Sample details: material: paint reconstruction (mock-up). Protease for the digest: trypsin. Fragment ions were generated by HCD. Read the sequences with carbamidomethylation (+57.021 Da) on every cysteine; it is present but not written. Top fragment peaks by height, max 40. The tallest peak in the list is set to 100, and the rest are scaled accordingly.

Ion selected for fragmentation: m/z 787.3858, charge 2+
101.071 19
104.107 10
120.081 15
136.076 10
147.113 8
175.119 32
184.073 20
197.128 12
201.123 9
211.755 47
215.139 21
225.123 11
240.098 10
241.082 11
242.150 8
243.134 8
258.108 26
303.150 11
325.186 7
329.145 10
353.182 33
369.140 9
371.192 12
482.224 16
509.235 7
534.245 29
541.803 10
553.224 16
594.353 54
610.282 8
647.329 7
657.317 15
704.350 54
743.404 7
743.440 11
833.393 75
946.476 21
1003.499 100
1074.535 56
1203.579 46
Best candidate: ELQEAGIEGICQAR (very high, 99%)
Elemental formula: C64H108N20O24S
Explained intensity: 69%
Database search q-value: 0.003
Taxon: Gallus gallus
Annotated peaks: 175.12 is y1, 534.25 is y4, 647.33 is y5, 704.35 is y6, 833.39 is y7, 946.48 is y8, 1003.50 is y9, 1074.54 is y10, 1203.58 is y11, 243.13 is b2, 371.19 is b3, 657.32 is y12-H2O++, 225.12 is b2-H2O, 353.18 is b3-H2O, 482.22 is b4-H2O, 610.28 is b6-H2O, 215.14 is a2, 240.10 is internal QE-H2O, 242.15 is internal LQ, 258.11 is internal QE, 329.15 is internal QEA, 101.07 is immonium Q